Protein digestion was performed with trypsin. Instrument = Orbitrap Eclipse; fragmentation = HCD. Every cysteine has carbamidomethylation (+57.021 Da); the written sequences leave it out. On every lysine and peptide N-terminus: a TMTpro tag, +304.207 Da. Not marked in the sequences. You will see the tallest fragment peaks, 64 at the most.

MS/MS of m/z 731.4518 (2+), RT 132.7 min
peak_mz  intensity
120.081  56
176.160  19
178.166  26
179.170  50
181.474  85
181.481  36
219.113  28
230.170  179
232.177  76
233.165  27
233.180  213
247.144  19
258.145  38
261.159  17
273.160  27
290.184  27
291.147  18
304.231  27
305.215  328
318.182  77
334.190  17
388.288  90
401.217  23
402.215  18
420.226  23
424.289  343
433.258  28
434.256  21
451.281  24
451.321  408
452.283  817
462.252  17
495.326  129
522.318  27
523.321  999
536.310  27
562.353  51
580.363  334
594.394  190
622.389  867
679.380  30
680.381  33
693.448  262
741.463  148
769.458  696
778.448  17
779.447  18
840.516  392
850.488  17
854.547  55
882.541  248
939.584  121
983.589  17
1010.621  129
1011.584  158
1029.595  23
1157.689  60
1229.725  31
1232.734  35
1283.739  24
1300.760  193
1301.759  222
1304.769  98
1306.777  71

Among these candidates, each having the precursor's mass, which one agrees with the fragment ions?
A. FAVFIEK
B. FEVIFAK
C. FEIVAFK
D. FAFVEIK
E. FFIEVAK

Answer: A (FAVFIEK).

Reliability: very strong
Assigned peaks: b(2) (523.321), b(3) (622.389), b(1) (452.283), b(4) (769.458), y(1) (451.321), y(4) (840.516), a(1) (424.289), y(2) (580.363), intact tag (305.215), y(3) (693.448), b(5) (882.541), a(3) (594.394), b(6) (1011.584), a(4) (741.463), y(6) (1010.621), a(2) (495.326), y(5) (939.584), int AVF (318.182), F immonium (120.081), a(5) (854.547), y(2)-H2O (562.353), int FI-CO (233.165), int VF (247.144), int FI (261.159), a(6) (983.589)